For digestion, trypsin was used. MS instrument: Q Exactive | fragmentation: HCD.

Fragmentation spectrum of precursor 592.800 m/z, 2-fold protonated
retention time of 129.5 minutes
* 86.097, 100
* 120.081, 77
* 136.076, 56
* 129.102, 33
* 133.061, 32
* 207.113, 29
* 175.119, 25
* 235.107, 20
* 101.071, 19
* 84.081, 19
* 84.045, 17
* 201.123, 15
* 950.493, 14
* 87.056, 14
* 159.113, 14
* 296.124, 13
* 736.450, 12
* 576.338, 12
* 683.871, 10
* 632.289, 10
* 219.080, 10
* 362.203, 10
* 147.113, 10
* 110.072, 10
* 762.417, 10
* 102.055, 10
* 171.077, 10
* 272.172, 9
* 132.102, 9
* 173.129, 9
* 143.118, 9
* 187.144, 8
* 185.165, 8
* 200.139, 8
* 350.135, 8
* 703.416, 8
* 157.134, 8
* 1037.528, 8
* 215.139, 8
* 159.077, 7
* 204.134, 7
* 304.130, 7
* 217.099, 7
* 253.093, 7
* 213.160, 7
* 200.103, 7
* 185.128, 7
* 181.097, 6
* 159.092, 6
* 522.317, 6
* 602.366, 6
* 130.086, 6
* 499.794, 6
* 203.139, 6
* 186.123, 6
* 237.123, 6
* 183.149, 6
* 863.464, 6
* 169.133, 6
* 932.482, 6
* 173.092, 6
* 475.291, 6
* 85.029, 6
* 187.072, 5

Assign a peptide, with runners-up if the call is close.
FSSTWTLGTGK (99%)

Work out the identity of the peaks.
147.113,y1 +K
204.134,y2 +G
362.203,y4 +GT
475.291,y5 +L
576.338,y6 +T
762.417,y7 +W
863.464,y8 +T
950.493,y9 +S
1037.528,y10 +S
235.107,b2 +FS
129.102,y1-H2O
130.086,y1-NH3
186.123,y2-H2O
932.482,y9-H2O
217.099,b2-H2O
304.130,b3-H2O
207.113,a2
84.081,Imm-K-NH3
86.097,Imm-L/I
120.081,Imm-F
159.092,Imm-W

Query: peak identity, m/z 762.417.
The identity of the m/z 762.417 peak is y7: the last 7 residues (WTLGTGK), charge 1+.

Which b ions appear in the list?
b2.

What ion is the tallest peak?
m/z: 86.097 | Ion: Imm-L/I | Description: the immonium ion of leucine or isoleucine